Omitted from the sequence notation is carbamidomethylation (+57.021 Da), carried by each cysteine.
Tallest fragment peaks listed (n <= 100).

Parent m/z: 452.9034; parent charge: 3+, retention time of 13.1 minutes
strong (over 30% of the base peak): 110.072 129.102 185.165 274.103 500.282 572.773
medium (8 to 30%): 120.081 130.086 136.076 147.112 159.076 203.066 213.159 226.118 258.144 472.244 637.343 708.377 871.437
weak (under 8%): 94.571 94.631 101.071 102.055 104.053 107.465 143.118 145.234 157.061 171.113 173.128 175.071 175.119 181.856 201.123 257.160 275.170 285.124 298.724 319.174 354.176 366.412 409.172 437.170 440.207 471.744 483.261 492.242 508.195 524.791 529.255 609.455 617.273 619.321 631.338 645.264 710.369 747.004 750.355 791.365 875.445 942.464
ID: VLSDAYAHPQQK
How sure: 99%
PTMs: none
Elemental formula: C60H93N17O19
Explained intensity: 74%
Bond coverage: 9 of 11
Precursor neutral mass: 1355.688 Da
Order taken from the database: V1-L2, P9-Q10
Peaks accounted for:
a2	185.165
y4	500.282
immonium H	110.072
y10^2+	572.773
y1-H2O	129.102
SDA internal	274.103
immonium Y	136.076
y6	708.377
SD internal	203.066
b2	213.159
y1	147.112
y7	871.437
y5	637.343
y1-NH3	130.086
y2-NH3	258.144
PQ internal	226.118
SD-CO internal	175.071
y2	275.170
y9^2+	529.255
y8^2+	471.744
y4-NH3	483.261
LS internal	201.123
PQQ internal	354.176
LS-CO internal	173.128
y2-H2O	257.160
immonium Q	101.071
y5^2+	319.174

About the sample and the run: The sample was taken from Homo sapiens. The sample: run type: fraction series; strain: Hep3B; material: cells; health: hepatocellular carcinoma; method: Q Exactive, data-dependent LC-MS/MS; fraction: fraction 24. Which fragmentation method? HCD.